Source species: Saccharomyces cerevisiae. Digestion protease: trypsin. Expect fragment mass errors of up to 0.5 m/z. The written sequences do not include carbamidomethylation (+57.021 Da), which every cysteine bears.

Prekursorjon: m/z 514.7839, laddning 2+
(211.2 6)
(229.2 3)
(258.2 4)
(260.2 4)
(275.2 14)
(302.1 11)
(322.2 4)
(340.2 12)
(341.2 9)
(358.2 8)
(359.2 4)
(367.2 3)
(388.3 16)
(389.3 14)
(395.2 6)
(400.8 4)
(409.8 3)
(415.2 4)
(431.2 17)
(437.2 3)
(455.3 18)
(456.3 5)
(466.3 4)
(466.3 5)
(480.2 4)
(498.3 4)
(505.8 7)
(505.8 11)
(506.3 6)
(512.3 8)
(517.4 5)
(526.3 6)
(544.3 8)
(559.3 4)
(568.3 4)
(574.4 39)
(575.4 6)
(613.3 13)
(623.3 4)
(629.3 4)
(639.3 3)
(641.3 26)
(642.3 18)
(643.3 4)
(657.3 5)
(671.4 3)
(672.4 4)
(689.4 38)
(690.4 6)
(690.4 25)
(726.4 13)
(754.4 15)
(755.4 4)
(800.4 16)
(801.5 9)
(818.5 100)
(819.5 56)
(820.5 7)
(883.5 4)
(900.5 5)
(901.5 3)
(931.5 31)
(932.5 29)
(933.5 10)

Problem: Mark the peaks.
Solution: 818.5 y7, 819.5 y7 isotope, 574.4 y5, 689.4 y6, 931.5 y8, 641.3 b6, 455.3 b4, 800.4 y7-H2O, 388.3 y3, 754.4 b7, 275.2 y2, 726.4 a7, 613.3 a6, 340.2 b3, 505.8 precursor-H2O^2, 512.3 b5, 211.2 b2, 575.4 y5 isotope, 690.4 y6 isotope, 466.3 y8^2, 456.3 b4 isotope, 517.4 y4, 258.2 y2-NH3, 623.3 b6-H2O, 672.4 y6-NH3, 755.4 b7 isotope, 322.2 b3-H2O, 409.8 y7^2, 437.2 b4-H2O, 671.4 y6-H2O

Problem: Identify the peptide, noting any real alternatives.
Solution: PLEDGELKK
ID confidence: near certain, 99%

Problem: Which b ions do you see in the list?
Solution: b2, b3, b4, b5, b6 and b7.

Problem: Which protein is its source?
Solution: CAAX prenyl protease 1 (STE24, P47154), residues 226 to 234.